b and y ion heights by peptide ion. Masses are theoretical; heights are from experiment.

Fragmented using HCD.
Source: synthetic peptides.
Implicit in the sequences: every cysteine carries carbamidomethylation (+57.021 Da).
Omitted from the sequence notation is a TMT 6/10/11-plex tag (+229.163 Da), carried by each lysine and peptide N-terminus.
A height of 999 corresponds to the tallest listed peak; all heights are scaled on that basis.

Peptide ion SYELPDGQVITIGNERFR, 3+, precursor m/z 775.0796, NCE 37
175.119 : 230 = y_1 / 239.648 : 150 = y_3++ / 304.169 : 30 = y_4++
317.202 : 160 = b_1 / 322.187 : 110 = y_2 / 361.191 : 10 = y_5++
389.701 : 30 = y_6++ / 446.243 : 50 = y_7++ / 478.288 : 70 = y_3
480.266 : 140 = b_2 / 496.767 : 80 = y_8++ / 553.309 : 70 = y_9++
602.844 : 40 = y_10++ / 607.331 : 20 = y_4 / 609.308 : 799 = b_3
666.873 : 20 = y_11++ / 695.383 : 440 = y_12++ / 721.374 : 40 = y_5
722.392 : 999 = b_4 / 752.897 : 10 = y_13++ / 778.395 : 90 = y_6
801.423 : 70 = y_14++ / 819.445 : 20 = b_5 / 857.965 : 20 = y_15++
891.480 : 50 = y_7 / 934.472 : 180 = b_6 / 991.493 : 100 = b_7
992.527 : 150 = y_8 / 1075.060 : 20 = b_17++ / 1105.611 : 50 = y_9
1119.552 : 140 = b_8 / 1204.680 : 20 = y_10 / 1218.620 : 30 = b_9
1332.738 : 10 = y_11

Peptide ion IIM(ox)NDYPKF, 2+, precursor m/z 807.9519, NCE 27
343.254 : 310 = b_1 / 456.338 : 220 = b_2 / 603.374 : 60 = b_3
620.397 : 390 = y_3 / 717.417 : 30 = b_4 / 725.412 : 360 = b_8++
783.460 : 999 = y_4 / 832.444 : 709 = b_5 / 898.487 : 90 = y_5
995.507 : 210 = b_6 / 1012.530 : 110 = y_6 / 1159.566 : 120 = y_7
1272.650 : 170 = y_8

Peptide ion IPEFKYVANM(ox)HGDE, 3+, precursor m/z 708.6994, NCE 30
148.060 : 135 = y_1 / 263.087 : 13 = y_2 / 320.109 : 54 = y_3
343.254 : 999 = b_1 / 457.168 : 648 = y_4 / 537.342 : 270 = b_5++
569.350 : 135 = b_3 / 604.203 : 108 = y_5 / 618.873 : 324 = b_6++
668.407 : 702 = b_7++ / 703.926 : 594 = b_8++ / 716.418 : 13 = b_4
718.246 : 108 = y_6 / 760.948 : 904 = b_9++ / 778.374 : 81 = y_11++
789.283 : 135 = y_7 / 834.465 : 688 = b_10++ / 888.352 : 27 = y_8
891.422 : 459 = y_13++ / 902.995 : 67 = b_11++